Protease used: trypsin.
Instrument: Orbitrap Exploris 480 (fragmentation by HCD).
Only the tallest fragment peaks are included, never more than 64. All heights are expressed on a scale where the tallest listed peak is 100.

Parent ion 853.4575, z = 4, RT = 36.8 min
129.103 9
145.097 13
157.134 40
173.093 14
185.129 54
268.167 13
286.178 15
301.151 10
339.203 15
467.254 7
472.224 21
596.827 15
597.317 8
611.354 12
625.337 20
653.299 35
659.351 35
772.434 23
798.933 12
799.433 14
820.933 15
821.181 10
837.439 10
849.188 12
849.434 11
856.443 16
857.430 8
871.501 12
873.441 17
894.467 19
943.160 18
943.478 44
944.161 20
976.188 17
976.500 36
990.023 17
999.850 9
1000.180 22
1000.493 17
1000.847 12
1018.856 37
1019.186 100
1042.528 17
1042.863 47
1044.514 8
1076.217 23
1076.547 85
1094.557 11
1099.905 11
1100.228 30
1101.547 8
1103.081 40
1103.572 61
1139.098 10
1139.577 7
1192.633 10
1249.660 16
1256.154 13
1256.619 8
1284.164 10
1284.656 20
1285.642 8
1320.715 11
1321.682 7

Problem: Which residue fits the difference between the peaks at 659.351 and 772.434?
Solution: The spacing of 113.083 matches leucine or isoleucine (L/I), whose residue mass is 113.084.

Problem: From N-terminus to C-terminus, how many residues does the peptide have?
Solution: It contains 35 residues.

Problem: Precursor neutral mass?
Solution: Using (m/z − 1.00728) × 4, the mass is 3409.801 Da.

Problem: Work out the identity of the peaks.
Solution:
m/z 268.167: b3-H2O+
m/z 286.178: b3+
m/z 301.151: internal-TAAG
m/z 339.203: b4-H2O+
m/z 467.254: b6-H2O+
m/z 596.827: y12++
m/z 625.337: y13++
m/z 659.351: y7+
m/z 772.434: y8+
m/z 798.933: y16++
m/z 799.433: y16++ isotope
m/z 837.439: y25+++
m/z 849.188: prec-NH3++++
m/z 849.434: prec-NH3++++ isotope
m/z 856.443: y17++
m/z 871.501: y9+
m/z 943.160: y28+++
m/z 976.188: y29+++
m/z 990.023: y20++
m/z 999.850: y30+++
m/z 1000.180: y30+++ isotope
m/z 1018.856: y31+++
m/z 1019.186: y31+++ isotope
m/z 1042.528: y32+++
m/z 1042.863: y32+++ isotope
m/z 1094.557: y22-NH3++
m/z 1099.905: y34+++
m/z 1103.081: y22++
m/z 1192.633: y12+
m/z 1249.660: y13+
m/z 1284.164: y26++
m/z 1284.656: y26++ isotope
m/z 1320.715: y14+

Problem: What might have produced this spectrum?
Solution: ITAAGAVFLGPHAPEPLGDYLAGPSHVLPTGGTAR (0.95)

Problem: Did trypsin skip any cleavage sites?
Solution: It has none.